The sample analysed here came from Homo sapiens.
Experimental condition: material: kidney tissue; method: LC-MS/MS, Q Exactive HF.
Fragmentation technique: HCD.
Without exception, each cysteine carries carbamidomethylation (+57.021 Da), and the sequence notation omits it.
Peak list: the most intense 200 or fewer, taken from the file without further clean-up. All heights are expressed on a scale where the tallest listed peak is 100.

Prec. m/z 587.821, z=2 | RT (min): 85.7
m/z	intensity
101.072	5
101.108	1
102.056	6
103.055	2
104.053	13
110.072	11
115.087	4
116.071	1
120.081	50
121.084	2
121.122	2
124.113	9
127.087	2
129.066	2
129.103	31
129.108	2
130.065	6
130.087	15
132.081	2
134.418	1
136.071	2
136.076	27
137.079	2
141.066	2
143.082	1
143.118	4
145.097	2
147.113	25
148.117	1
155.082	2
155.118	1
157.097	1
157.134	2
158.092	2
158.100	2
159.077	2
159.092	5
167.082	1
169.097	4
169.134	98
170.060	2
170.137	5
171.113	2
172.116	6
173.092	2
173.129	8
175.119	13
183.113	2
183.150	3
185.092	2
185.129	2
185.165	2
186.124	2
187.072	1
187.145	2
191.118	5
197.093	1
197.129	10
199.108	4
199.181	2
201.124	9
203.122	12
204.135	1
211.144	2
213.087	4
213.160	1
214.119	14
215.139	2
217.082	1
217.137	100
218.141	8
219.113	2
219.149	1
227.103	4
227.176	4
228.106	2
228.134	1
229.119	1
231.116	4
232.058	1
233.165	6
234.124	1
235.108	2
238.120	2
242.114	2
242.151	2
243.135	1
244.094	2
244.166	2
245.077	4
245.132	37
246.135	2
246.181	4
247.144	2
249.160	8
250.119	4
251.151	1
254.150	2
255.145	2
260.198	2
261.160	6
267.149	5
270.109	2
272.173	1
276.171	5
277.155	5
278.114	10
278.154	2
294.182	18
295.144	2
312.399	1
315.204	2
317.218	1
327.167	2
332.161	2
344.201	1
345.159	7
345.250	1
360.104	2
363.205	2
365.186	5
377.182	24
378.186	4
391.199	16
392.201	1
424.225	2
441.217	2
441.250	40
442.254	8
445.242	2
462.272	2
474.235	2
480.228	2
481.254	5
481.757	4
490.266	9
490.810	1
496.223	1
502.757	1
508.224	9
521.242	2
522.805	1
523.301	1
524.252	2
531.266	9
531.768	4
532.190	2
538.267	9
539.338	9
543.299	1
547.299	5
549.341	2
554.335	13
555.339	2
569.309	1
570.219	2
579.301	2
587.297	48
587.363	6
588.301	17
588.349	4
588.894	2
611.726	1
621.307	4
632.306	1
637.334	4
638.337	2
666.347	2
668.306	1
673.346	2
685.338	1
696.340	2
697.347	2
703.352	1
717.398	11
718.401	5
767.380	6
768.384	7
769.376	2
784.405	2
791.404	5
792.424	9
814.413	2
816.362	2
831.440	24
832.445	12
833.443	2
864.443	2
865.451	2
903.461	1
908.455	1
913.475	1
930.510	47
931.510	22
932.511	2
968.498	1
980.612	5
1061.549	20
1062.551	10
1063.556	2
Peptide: IMVNYIFFK
Confidence in the match: 0.99
Modifications: none
Share of listed intensity explained: 56%
Measured neutral mass: 1173.627 Da
Stretches of unproven order: none
What each peak is:
m/z 217.137: a2
m/z 120.081: F immonium
m/z 930.510: y7
m/z 441.250: y3
m/z 245.132: b2
m/z 129.103: y1-18
m/z 136.076: Y immonium
m/z 147.113: y1
m/z 831.440: y6
m/z 377.182: internal-VNY
m/z 931.510: y7 M+1
m/z 1061.549: y8
m/z 294.182: y2
m/z 391.199: internal-NYI
m/z 130.087: y1-17
m/z 214.119: internal-VN
m/z 554.335: y4
m/z 104.053: M immonium
m/z 203.122: internal-MV-28
m/z 832.445: y6 M+1
m/z 717.398: y5
m/z 278.114: internal-NY
m/z 1062.551: y8 M+1
m/z 490.266: internal-VNYI
m/z 538.267: internal-NYIF
m/z 508.224: internal-MVNY
m/z 218.141: a2 M+1
m/z 442.254: y3 M+1
m/z 345.159: internal-MVN
m/z 233.165: internal-IF-28
m/z 261.160: internal-IF
m/z 277.155: y2-17
m/z 267.149: internal-FF-28
m/z 718.401: y5 M+1
m/z 276.171: y2-18
m/z 621.307: b5
m/z 250.119: internal-NY-28
m/z 231.116: internal-MV
m/z 378.186: internal-VNY M+1
m/z 424.225: y3-17
m/z 555.339: y4 M+1
m/z 137.079: Y immonium M+1
m/z 814.413: y6-17
m/z 932.511: y7 M+2
m/z 246.135: b2 M+1
m/z 1063.556: y8 M+2
m/z 121.084: F immonium M+1
m/z 186.124: internal-VN-28
m/z 295.144: internal-FF
m/z 441.217: b4-17
m/z 833.443: y6 M+2
m/z 913.475: y7-17
m/z 148.117: y1 M+1
m/z 392.201: internal-NYI M+1
m/z 101.108: K immonium
m/z 344.201: b3
Looks chimeric with: ATDEDMQSLASLMSMK, 3+, precursor 586.60. Ions: b2 173.092, y2 278.154, y3 365.186, y4 496.223, b5 532.190, y6 696.340, y7 767.380